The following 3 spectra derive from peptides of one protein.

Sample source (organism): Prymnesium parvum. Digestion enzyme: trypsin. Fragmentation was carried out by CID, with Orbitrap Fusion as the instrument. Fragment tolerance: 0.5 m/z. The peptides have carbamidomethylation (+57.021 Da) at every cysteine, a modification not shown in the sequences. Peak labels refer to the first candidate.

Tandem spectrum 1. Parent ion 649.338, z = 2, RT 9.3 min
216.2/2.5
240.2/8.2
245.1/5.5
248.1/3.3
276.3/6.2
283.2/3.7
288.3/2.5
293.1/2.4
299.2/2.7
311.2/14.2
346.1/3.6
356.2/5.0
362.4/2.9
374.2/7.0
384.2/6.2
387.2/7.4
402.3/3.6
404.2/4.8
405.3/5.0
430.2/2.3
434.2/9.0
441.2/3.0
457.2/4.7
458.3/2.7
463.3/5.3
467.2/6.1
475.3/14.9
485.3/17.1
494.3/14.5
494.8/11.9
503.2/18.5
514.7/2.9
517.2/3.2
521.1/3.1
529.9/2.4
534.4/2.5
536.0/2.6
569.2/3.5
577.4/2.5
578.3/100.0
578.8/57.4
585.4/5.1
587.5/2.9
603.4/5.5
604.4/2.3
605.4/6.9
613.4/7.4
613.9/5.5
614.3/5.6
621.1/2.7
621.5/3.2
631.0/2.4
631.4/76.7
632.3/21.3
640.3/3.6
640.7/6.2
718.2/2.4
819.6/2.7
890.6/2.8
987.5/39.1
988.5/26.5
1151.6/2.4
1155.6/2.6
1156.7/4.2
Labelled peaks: b3 (240.2); a4 (283.2); b4-H2O (293.1); b4 (311.2); y4 (346.1); y5-H2O (457.2); y5 (475.3); y10-H2O++ (485.3); y10++ (494.3); y12++ (578.3); y6-H2O (585.4); y6 (603.4); y6 13C (604.4); y8 (819.6); y9 (890.6); y10 (987.5); y10 13C (988.5); b13 (1151.6); y12 (1155.6)
Peptide: AAPAPATDKEGAAK
Certainty: 99%
Alternatives: none close

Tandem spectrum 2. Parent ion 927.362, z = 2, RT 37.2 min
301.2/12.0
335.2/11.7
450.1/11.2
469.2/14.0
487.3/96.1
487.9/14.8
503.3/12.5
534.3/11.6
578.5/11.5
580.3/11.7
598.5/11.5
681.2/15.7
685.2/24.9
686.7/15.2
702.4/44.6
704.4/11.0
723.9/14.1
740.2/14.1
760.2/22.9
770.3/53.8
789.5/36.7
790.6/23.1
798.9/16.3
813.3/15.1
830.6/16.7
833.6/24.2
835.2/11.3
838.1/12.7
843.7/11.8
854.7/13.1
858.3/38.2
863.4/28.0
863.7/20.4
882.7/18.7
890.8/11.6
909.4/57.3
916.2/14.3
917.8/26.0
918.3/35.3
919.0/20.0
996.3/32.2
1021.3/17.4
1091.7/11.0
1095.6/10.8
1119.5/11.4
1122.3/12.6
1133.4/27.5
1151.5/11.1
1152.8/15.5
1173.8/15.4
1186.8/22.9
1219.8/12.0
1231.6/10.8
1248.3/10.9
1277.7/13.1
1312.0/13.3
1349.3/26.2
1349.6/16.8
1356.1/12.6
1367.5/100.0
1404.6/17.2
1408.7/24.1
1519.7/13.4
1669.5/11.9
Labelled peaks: y4-H2O (469.2); y4 (487.3); y6 (702.4); y12++ (770.3); y7 (833.6); b7 (858.3); precursor-H2O++ (918.3); y8 (996.3); b8 (1021.3); y9 (1133.4); y10 (1248.3); b11-H2O (1349.6); b11 (1367.5); y11 (1408.7)
Peptide: GQEMCDHYMSQPNEK
Certainty: 99%
Alternatives: none close

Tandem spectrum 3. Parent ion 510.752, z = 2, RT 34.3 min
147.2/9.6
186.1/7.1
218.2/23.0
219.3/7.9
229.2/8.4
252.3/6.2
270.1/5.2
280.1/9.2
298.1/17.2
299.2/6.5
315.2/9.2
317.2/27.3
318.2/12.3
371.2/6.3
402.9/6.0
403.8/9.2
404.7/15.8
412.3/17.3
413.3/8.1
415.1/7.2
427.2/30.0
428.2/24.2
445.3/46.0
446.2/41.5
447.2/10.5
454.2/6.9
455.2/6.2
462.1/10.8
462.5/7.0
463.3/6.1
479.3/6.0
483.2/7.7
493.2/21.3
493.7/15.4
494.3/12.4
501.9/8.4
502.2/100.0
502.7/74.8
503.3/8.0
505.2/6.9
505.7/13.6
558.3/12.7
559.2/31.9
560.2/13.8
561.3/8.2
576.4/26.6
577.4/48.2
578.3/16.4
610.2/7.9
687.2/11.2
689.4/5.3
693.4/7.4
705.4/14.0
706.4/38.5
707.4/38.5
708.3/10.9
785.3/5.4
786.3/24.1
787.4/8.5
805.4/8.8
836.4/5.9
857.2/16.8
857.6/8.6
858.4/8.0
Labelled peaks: y1 (147.2); y2 (218.2); b3-H2O (298.1); y3 (317.2); y7++ (402.9); b4-H2O (427.2); y4 (445.3); precursor-H2O++ (502.2); b5-H2O (558.3); y5 (576.4); y6 (705.4); b7-H2O (785.3); b7-NH3 (786.3)
Peptide: ESVEMQVAK
Certainty: 99%
Alternatives: none close

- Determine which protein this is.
  GS catalytic domain-containing protein (AB1Y20_008876, A0AB34ISR6).

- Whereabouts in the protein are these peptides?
  GQEMCDHYMSQPNEK (267-281), AAPAPATDKEGAAK (674-687), ESVEMQVAK (688-696).

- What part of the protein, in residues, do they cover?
  The covered part amounts to 38 of 750 residues (5%).